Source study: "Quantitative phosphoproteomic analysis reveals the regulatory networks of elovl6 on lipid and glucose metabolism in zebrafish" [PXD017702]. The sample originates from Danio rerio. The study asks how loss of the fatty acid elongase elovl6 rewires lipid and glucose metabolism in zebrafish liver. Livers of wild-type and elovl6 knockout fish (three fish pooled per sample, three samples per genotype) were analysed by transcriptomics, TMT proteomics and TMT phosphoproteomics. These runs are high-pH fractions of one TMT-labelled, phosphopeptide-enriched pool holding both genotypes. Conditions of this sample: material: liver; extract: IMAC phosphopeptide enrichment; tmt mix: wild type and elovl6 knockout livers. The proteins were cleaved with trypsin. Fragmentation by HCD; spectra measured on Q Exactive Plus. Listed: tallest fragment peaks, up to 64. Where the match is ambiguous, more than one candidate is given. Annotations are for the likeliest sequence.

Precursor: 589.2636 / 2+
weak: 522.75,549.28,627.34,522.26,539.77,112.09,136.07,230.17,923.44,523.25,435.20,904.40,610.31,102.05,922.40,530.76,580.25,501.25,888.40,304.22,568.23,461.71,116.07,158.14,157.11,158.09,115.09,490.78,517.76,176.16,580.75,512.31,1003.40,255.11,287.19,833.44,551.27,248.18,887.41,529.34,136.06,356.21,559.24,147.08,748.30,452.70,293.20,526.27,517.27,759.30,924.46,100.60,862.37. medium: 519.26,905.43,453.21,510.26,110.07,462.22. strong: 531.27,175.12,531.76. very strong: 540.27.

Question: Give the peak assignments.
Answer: 175.12: y1 | 453.21: y3 | 568.23: y4 | 287.19: b1 | 888.40: b5 | 1003.40: b6 | 157.11: y1-H2O | 158.09: y1-NH3 | 435.20: y3-H2O | 356.21: b2-H3PO4 | 512.31: b3-H3PO4 | 627.34: b4-H3PO4 | 905.43: b6-H3PO4 | 540.27: prec-H3PO4(2+) | 580.25: prec-H2O(2+) | 580.75: prec-NH3(2+) | 112.09: imm. R-NH3 | 136.07: imm. Y | 230.17: intact tag

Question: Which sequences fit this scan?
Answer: [TMT6plex]-GS[Phospho]RDYDR - 99%

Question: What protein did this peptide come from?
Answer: Eukaryotic translation initiation factor 4B (eif4bb, F1Q8G3), residues 277 to 283.

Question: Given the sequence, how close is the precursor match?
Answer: Theory gives m/z 589.2637; the error is then -0.1 ppm.